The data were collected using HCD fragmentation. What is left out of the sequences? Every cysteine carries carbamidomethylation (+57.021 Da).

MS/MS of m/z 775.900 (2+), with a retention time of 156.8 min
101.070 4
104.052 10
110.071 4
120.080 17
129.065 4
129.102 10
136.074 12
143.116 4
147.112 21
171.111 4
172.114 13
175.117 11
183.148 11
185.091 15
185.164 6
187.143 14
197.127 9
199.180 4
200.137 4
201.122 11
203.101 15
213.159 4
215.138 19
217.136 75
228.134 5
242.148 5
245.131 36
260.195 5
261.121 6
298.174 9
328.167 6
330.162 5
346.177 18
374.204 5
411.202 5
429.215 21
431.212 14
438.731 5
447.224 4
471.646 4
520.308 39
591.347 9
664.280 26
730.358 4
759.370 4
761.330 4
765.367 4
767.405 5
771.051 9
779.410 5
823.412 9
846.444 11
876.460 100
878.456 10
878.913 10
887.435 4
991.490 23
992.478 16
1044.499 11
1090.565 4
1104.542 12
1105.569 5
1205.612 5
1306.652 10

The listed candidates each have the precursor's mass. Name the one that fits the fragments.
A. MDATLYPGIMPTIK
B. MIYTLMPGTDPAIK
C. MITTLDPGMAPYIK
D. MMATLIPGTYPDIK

The answer is C. b and y ions matched: 2 for A, 4 for B, 13 for C and 2 for D.

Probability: 99%
Assigned peaks: 104.05 [immonium M]; 129.10 [y1-H2O]; 136.07 [immonium Y]; 147.11 [y1]; 185.09 [int(TT-H2O)]; 187.14 [int(IT-CO)]; 197.13 [int(IT-H2O)]; 203.10 [int(TT)]; 215.14 [int(IT)]; 217.14 [a2]; 245.13 [b2]; 260.20 [y2]; 261.12 [int(PY)]; 328.17 [b3-H2O]; 330.16 [int(TLD)]; 346.18 [b3]; 374.20 [int(PYI)]; 429.22 [b4-H2O]; 431.21 [int(TTLD)]; 438.73 [y8++]; 447.22 [b4]; 520.31 [y4]; 591.35 [y5]; 779.41 [y7]; 876.46 [y8]; 991.49 [y9]; 1205.61 [y11]; 1306.65 [y12]